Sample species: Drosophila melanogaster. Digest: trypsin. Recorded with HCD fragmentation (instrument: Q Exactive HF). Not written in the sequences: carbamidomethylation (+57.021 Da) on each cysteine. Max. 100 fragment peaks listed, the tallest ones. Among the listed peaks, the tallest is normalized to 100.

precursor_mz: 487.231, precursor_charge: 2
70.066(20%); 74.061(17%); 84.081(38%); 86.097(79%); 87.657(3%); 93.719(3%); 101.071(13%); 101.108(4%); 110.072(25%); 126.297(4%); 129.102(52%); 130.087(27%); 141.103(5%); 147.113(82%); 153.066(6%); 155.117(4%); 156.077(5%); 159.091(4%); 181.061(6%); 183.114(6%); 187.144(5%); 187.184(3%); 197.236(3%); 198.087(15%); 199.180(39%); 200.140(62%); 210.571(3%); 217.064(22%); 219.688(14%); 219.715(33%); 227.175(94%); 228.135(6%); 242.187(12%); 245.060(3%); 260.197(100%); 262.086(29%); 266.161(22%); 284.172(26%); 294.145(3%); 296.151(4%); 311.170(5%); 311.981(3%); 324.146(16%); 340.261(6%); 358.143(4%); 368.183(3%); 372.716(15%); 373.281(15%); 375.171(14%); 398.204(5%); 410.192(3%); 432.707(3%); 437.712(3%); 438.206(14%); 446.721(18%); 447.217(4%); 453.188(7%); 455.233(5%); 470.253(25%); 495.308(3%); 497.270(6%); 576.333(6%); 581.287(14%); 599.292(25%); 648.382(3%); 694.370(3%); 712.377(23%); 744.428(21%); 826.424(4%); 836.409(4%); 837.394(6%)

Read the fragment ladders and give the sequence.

The precursor is at m/z 487.231, its charge is 2+, and its neutral mass is 972.447 Da.

y series, reading in from the C-terminus, initial value water plus a proton (19.018):
y1 147.113: +128.095 = K
y2 284.172: +137.059 = H
y3 470.253: +186.081 = W
y4 599.292: +129.039 = E
y5 712.377: +113.085 = L/I
y6 826.424: +114.047 = N
Subtract the last y ion from the whole peptide (MH+): 147.03 = M(+15.99)

The b series is read from the N-terminus and starts from a proton (1.007):
b2 262.086: +261.079 = a gap, perhaps C(+57.02) + T, or M(+15.99) + N
b3 375.171: +113.085 = L/I

Peptide matched to the spectrum: M[Oxidation]NLEWHK, computed mass 972.449 Da. Telling L from I takes more than these masses.

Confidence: 0.99
Assigned peaks:
- 147.113: y1
- 284.172: y2
- 470.253: y3
- 599.292: y4
- 712.377: y5
- 826.424: y6
- 262.086: b2
- 375.171: b3
- 129.102: y1-18
- 130.087: y1-17
- 266.161: y2-18
- 581.287: y4-18
- 694.370: y5-18
- 198.087: b2-64
- 245.060: b2-17
- 311.170: b3-64
- 358.143: b3-17
- 455.233: p-64(2+)
- 453.188: int. EWH
- 84.081: K-17 immonium
- 86.097: L/I immonium
- 101.108: K immonium
- 110.072: H immonium
- 159.091: W immonium